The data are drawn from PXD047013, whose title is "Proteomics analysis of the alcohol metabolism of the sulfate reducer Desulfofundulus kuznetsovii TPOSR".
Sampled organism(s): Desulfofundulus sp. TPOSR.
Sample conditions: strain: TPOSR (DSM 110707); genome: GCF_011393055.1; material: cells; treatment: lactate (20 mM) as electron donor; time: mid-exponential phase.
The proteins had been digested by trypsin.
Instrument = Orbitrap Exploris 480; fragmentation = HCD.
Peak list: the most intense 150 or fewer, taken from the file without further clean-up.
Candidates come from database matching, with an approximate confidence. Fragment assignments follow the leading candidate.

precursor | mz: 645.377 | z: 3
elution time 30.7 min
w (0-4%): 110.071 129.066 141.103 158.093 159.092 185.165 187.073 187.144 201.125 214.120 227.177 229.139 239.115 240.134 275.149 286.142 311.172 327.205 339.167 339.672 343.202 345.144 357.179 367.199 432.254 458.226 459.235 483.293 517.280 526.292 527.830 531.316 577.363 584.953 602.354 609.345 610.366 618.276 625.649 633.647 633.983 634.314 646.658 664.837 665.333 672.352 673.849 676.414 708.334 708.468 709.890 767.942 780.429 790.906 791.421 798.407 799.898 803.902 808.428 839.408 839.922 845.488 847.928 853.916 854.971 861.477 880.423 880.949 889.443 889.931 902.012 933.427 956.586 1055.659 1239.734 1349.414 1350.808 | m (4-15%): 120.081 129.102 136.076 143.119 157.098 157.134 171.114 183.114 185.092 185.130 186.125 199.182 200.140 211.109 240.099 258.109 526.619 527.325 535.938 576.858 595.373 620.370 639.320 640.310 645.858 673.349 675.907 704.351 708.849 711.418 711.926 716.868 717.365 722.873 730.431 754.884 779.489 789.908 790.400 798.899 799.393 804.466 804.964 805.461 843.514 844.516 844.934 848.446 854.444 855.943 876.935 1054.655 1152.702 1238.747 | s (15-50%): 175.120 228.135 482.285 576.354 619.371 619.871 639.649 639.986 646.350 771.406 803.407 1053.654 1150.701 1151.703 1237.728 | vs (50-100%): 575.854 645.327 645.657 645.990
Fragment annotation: 575.854 y10++, 228.135 b2, 576.354 y10++ iso1, 1150.701 y10, 619.371 y11++, 619.871 y11++ iso1, 1053.654 y9, 175.120 y1, 1237.728 y11, 1151.703 y10 iso1, 576.858 y10++ iso2, 1054.655 y9 iso1, 258.109 int(GEA), 143.119 int(AV-CO), 171.114 int(AV), 129.102 int(VG-CO), 730.431 y6, 804.964 y15++ iso1, 157.134 int(AI-CO), 185.130 int(AI), 157.098 int(VG), 183.114 int(IS-H2O), 675.907 y12++, 211.109 b2-NH3, 527.325 y9++, 711.418 y13++, 711.926 y13++ iso1, 1152.702 y10 iso2, 805.461 y15++ iso2, 804.466 y15++, 186.125 int(NV-CO), 199.182 int(LI-CO), 843.514 y7, 200.140 a2, 620.370 y11++ iso2, 240.099 int(GEA-H2O), 844.516 y7 iso1, 185.092 int(SP), 327.205 b3, 676.414 y12++ iso1, 214.120 int(NV), 527.830 y9++ iso1, 602.354 y5, 187.073 int(GE), 956.586 y8, 357.179 int(VGEA), 201.125 int(IS), 158.093 y1-NH3, 229.139 b2 iso1, 1055.659 y9 iso2, 432.254 y3, 577.363 y10++ iso3, 367.199 b4-NH3, 1350.808 y12, 531.316 y4, 286.142 int(VGE), 610.366 y11-H2O++, 902.012 y17-H2O++, 227.177 int(LI), 845.488 y16-NH3++
Proposed peptide: LNVGEAISPPLIQAVKER [high]
Modifications: none
Monoisotopic mass: 1933.0997 Da
Intensity explained: 44%
Cleavages seen: 14 of 17
Neutral mass: 1933.109 Da